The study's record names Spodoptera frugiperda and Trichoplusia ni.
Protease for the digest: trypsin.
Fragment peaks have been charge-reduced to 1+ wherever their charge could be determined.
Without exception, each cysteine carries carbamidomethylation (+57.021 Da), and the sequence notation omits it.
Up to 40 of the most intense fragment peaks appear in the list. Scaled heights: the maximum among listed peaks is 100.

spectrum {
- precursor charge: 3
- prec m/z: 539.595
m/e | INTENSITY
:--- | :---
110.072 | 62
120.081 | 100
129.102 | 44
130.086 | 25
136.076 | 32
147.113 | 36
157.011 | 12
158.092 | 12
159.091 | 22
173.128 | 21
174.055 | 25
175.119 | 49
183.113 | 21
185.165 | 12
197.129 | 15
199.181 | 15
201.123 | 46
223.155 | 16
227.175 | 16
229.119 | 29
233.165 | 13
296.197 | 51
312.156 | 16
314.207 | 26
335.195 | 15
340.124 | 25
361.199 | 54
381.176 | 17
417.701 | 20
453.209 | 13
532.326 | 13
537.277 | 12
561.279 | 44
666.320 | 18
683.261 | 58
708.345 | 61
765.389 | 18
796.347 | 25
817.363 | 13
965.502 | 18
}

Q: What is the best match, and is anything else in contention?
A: SDHIDDILFAEWR, 0.99

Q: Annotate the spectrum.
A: 175.119 is y1, 361.199 is y2, 561.279 is y4, 708.345 is y5, 340.124 is b3, 453.209 is b4, 683.261 is b6, 796.347 is b7, 158.092 is y1-NH3, 199.181 is IL-CO internal, 201.123 is ID-CO internal, 227.175 is IL internal, 229.119 is ID internal, 110.072 is imm(H), 120.081 is imm(F), 159.091 is imm(W)

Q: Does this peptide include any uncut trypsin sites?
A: Zero missed sites.